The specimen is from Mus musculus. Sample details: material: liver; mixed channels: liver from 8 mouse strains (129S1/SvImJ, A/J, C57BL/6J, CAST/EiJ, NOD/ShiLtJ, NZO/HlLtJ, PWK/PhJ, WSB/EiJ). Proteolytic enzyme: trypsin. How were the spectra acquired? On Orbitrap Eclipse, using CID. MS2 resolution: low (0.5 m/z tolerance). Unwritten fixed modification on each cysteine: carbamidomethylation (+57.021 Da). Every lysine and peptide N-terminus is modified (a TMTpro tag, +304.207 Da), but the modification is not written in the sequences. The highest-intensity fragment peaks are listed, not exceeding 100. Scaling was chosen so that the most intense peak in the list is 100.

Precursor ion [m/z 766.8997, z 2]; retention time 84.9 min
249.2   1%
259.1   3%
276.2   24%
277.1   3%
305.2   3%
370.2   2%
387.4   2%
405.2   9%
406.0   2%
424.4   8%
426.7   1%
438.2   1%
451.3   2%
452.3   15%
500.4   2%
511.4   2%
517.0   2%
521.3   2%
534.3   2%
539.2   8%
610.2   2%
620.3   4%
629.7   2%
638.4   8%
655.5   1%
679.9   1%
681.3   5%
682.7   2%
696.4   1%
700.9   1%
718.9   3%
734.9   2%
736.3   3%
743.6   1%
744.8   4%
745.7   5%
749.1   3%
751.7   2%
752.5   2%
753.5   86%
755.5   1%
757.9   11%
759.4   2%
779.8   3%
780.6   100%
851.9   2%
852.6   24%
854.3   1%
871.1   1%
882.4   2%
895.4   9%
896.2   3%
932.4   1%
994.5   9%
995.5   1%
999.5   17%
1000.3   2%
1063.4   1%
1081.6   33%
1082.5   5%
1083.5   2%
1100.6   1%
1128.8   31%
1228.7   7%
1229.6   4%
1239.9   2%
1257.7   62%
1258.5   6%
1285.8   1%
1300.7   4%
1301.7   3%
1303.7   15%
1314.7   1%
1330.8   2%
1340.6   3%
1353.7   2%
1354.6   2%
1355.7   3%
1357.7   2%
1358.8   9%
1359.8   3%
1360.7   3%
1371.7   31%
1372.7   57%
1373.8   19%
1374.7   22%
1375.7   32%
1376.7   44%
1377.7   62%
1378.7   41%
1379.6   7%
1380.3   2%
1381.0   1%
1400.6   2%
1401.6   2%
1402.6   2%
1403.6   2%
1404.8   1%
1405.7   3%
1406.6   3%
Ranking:
1. FSVDVFEETR 0.99
Mods: only the fixed ones
Formula: C63[13C]7H106N14[15N]2O22
Calculated mass: 1531.7843 Da
Bond coverage: 9 of 9
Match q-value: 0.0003
Protein: Homogentisate 1,2-dioxygenase (Hgd, O09173)
Protein's organism: Mus musculus
Assignments:
276.2	y2+
387.4	y3-H2O+
405.2	y3+
424.4	a1+
452.3	b1+
539.2	b2+
638.4	b3+
681.3	y5+
753.5	b4+
757.9	precursor-H2O++
780.6	y6+
852.6	b5+
895.4	y7+
896.2	y7+ M+1
994.5	y8+
995.5	y8+ M+1
999.5	b6+
1000.3	b6+ M+1
1081.6	y9+
1082.5	y9+ M+1
1128.8	b7+
1257.7	b8+
1258.5	b8+ M+1
1358.8	b9+
1359.8	b9+ M+1